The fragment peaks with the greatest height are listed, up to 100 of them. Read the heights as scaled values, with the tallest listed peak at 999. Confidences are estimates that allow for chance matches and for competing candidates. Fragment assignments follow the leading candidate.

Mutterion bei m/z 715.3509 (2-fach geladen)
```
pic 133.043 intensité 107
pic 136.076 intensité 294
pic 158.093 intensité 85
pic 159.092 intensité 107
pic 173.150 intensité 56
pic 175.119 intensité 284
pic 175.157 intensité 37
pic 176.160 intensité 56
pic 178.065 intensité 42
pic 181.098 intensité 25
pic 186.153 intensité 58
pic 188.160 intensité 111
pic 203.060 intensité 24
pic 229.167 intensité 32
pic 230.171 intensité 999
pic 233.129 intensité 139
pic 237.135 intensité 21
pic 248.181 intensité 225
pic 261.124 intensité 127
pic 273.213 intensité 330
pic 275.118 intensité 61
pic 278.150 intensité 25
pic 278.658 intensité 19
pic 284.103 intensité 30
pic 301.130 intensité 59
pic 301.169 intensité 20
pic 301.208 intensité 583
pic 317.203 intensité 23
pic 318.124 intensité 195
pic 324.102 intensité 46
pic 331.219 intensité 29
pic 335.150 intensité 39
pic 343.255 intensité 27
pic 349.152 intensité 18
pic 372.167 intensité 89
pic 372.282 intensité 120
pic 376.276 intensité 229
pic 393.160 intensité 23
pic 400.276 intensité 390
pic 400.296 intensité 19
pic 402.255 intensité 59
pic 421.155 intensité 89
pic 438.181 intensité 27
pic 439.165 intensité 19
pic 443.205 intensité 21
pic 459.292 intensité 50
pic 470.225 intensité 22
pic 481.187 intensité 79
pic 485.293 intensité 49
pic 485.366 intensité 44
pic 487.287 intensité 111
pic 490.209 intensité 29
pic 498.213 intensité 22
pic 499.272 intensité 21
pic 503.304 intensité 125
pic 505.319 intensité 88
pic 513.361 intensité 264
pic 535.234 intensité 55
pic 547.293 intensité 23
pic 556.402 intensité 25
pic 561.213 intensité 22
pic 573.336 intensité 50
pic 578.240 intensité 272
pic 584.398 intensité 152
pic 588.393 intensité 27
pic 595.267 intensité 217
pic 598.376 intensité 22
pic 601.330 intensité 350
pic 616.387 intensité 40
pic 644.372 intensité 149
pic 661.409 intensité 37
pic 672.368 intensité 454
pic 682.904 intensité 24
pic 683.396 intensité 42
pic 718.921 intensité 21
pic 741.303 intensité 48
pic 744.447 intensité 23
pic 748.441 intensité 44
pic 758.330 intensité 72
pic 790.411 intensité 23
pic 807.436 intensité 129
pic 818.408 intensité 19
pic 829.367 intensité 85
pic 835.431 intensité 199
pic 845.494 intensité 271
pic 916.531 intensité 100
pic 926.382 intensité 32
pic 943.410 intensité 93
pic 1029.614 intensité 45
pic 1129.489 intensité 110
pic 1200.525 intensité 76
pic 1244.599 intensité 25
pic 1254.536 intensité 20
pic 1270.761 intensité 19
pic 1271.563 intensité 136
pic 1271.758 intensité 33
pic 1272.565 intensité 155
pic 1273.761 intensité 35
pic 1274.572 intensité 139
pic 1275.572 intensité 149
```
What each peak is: 175.12 -> y1, 335.15 -> y2, 498.21 -> y3, 595.27 -> y4, 758.33 -> y5, 829.37 -> y6, 943.41 -> y7, 1129.49 -> y8, 301.21 -> b1, 487.29 -> b2, 601.33 -> b3, 672.37 -> b4, 835.43 -> b5, 158.09 -> y1-17, 318.12 -> y2-17, 481.19 -> y3-17, 578.24 -> y4-17, 741.30 -> y5-17, 926.38 -> y7-17, 818.41 -> b5-17, 273.21 -> a1, 459.29 -> a2, 573.34 -> a3, 644.37 -> a4, 807.44 -> a5, 233.13 -> int YP-28, 261.12 -> int YP, 301.13 -> int WN, 324.10 -> int YC[Carbamidomethyl], 349.15 -> int NAY, 372.17 -> int WNA, 421.16 -> int PYC[Carbamidomethyl], 535.23 -> int WNAY, 133.04 -> immonium C(cam), 136.08 -> immonium Y, 159.09 -> immonium W, 230.17 -> whole tag
Top hit: [TMT6plex]-AWNAYPYC[Carbamidomethyl]R [0.99]
Modifications: a TMT 6/10/11-plex tag on the N-terminus and carbamidomethylation on C8
Backbone bonds with an ion: 8 of 8
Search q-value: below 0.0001
Measured neutral mass: 1428.687 Da
Residues whose order the peaks leave open: none
Likely interfering peptide: [TMT6plex]-AVIAPSGVEK[TMT6plex] (2+), giving 376.28 -> y1, 400.28 -> b2, 505.32 -> y2, 513.36 -> b3, 584.40 -> b4, 661.41 -> y4, 748.44 -> y5, 845.49 -> y6, 916.53 -> y7, 1029.61 -> y8

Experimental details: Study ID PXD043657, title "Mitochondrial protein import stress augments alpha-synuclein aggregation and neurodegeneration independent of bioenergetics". Origin (species): Mus musculus. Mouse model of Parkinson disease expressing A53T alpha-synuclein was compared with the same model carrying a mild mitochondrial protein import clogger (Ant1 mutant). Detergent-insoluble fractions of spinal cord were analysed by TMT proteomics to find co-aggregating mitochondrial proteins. Proteins were proteolysed with trypsin. Spectrometer: Orbitrap Fusion Lumos.